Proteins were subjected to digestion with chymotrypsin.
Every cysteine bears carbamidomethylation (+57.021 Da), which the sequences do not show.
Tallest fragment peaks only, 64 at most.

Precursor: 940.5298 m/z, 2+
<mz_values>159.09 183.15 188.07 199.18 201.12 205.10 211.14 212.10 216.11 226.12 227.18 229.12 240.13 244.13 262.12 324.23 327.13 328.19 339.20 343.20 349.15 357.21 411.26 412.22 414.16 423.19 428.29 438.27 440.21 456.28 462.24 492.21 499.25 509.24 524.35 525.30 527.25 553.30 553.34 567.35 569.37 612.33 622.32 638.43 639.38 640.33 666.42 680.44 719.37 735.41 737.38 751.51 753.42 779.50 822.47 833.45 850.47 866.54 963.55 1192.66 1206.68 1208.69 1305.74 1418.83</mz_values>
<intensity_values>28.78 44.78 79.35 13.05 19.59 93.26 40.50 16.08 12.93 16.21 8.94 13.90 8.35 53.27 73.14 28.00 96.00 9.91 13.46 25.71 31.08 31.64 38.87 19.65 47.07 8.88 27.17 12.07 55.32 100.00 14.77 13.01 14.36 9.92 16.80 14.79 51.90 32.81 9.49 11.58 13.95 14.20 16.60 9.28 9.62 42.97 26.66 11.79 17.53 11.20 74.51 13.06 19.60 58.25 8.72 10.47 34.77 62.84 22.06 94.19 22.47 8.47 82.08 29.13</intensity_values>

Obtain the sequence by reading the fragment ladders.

The neutral mass of the precursor (m/z 940.5298, 2+) is 1879.045 Da.

The y series is read from the C-terminus and starts from water plus a proton (19.018):
y1 205.10: +186.08 = W
y2 262.12: +57.02 = G
y3 349.15: +87.03 = S
y4 462.24: +113.09 = L/I
Step from the last y ion to MH+: 1417.81 = an open gap

b series, read from the N-terminus, beginning at a proton (1.007):
b2 244.13: +243.12 = a gap that could be D + K, or R + S
b3 357.21: +113.08 = L/I
b4 456.28: +99.07 = V
b5 553.34: +97.06 = P
b6 666.42: +113.08 = L/I
b7 779.50: +113.08 = L/I
b8 866.54: +87.04 = S
b? 1192.66: +326.12 = a mass that would fit Y + Y
b? 1305.74: +113.08 = L/I
b? 1418.83: +113.09 = L/I

These steps get as far as (243.12 Da)LVPLLS(326.12 Da)LLLSGW, leaving the gaps open. Each L may be isoleucine.

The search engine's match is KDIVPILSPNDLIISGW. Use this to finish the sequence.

The gap of 243.12 is KD, calculated 243.122.
The gap of 326.12 is PND, calculated 326.123.
Total: 1879.046 Da calculated, 1879.045 Da from the precursor.

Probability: 0.99
Interpreted peaks: 205.10 = y1 +W, 262.12 = y2 +G, 349.15 = y3 +S, 462.24 = y4 +I, 244.13 = b2 +KD, 357.21 = b3 +I, 456.28 = b4 +V, 553.34 = b5 +P, 666.42 = b6 +I, 779.50 = b7 +L, 866.54 = b8 +S, 1192.66 = b11 +PND, 1305.74 = b12 +L, 1418.83 = b13 +I, 226.12 = b2-H2O, 339.20 = b3-H2O, 438.27 = b4-H2O, 428.29 = a4, 638.43 = a6, 751.51 = a7, 183.15 = int. PI-CO, 199.18 = int. IL-CO, 201.12 = int. LS, 211.14 = int. PI, 212.10 = int. PN, 227.18 = int. IL, 229.12 = int. DI, 324.23 = int. PIL, 327.13 = int. PND, 328.19 = int. DIV, 411.26 = int. PILS, 412.22 = int. LSPN, 414.16 = int. SPND, 440.21 = int. PNDL, 553.30 = int. PNDLI, 159.09 = immonium W